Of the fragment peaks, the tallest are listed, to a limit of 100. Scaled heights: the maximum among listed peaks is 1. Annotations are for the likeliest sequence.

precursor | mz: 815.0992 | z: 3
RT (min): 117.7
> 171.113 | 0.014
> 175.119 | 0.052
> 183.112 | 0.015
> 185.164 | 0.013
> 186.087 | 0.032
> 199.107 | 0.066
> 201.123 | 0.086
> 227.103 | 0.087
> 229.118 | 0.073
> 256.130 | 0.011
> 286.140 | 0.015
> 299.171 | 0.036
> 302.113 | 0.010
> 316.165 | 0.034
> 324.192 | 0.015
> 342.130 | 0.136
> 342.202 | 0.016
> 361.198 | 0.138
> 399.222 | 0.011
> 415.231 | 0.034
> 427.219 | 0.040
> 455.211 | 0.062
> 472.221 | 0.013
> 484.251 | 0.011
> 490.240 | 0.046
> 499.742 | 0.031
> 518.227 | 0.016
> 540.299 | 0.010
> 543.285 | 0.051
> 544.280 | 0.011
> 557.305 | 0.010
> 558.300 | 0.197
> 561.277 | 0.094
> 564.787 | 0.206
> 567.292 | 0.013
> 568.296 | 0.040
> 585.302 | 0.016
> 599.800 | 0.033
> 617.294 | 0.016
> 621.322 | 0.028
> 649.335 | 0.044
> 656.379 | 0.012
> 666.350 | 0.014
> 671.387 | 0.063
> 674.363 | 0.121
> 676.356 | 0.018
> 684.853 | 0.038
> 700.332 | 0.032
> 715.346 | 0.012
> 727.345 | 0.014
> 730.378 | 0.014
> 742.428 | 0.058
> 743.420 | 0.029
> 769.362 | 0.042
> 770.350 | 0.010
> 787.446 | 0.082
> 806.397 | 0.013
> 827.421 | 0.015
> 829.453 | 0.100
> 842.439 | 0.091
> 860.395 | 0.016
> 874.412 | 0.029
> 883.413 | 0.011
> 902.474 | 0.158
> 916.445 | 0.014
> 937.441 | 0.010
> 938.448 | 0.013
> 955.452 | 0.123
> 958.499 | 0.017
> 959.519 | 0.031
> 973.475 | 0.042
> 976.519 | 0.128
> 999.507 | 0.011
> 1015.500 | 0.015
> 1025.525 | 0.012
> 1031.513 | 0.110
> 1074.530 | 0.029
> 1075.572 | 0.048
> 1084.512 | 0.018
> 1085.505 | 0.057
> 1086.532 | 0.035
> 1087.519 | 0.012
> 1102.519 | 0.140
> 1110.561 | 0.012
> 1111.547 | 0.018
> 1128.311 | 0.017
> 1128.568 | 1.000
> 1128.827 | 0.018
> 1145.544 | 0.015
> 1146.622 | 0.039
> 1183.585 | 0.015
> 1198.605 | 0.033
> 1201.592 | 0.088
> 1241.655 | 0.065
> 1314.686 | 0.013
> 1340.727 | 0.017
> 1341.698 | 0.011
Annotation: y1+ = 175.12, b2+ = 186.09, b3+ = 299.17, y9++ = 415.23, b5+ = 484.25, y6-H2O+ = 540.30, y6+ = 558.30, y7+ = 671.39, y8+ = 742.43, b8+ = 827.42, y9+ = 829.45, b9-H2O+ = 938.45, y10-H2O+ = 958.50, y10+ = 976.52, y11+ = 1075.57, b10+ = 1085.51, y12+ = 1146.62, b11+ = 1198.61
Suggested sequence: NALNAETIEELVAVFSALPASGAR
Reliability: 0.98
PTMs: none | Formula: C107H175N29O36 | Calculated mass: 2442.2755 Da | Precursor mass error: +0.1 ppm | Protein: Enoyl-CoA hydratase/isomerase (Pden_2560, A1B553) | Residues whose order the peaks leave open: N1-A2, N4-A5, E6-I8, P19-A23

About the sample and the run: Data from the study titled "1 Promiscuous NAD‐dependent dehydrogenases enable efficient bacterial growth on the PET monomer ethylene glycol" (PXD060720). Derived from Paracoccus denitrificans SD1. Conditions of this sample: material: cells. Digestion of the proteins employed trypsin. Instrument and fragmentation method: Orbitrap Exploris 480, HCD.